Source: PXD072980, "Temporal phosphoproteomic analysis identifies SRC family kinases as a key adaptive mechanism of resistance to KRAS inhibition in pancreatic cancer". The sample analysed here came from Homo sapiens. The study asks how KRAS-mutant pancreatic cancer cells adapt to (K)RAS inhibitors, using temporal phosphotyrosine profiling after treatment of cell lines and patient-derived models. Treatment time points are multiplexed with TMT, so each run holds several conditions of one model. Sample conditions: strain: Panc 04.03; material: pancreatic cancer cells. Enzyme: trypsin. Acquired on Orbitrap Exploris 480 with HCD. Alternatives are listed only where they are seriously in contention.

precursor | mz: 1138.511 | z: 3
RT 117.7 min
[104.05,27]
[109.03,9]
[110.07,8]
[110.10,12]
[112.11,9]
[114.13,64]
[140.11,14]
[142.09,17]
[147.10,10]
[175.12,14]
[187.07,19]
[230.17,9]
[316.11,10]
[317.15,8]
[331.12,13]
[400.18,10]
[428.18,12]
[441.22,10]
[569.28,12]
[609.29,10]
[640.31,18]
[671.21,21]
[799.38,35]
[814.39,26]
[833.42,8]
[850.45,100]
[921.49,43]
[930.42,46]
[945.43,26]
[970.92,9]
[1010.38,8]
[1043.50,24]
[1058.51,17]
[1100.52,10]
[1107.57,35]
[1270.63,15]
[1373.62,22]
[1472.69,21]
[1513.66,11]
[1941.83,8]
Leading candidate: (tmtpro)-SYEDMIGEEVP(ox)SDQY(ph)YWAPLAQHER
How sure: fair, 80%
Close rivals: (tmtpro)-SYEDM(ox)IGEEVPSDQY(ph)YWAPLAQHER, speculative, 10%
Species: Homo sapiens
Precursor neutral mass: 3412.511 Da
Interpreted peaks, taking the likeliest candidate: 104.05 (imm. M) | 110.07 (imm. H) | 175.12 (y1) | 187.07 (int(GE)) | 316.11 (int(GEE)) | 331.12 (int(SDQ)) | 441.22 (y3) | 569.28 (y4) | 640.31 (y5) | 799.38 (b4) | 833.42 (y7-NH3) | 850.45 (y7) | 921.49 (y8) | 930.42 (b5) | 1043.50 (b6) | 1100.52 (b7) | 1107.57 (y9) | 1270.63 (y10) | 1513.66 (y11)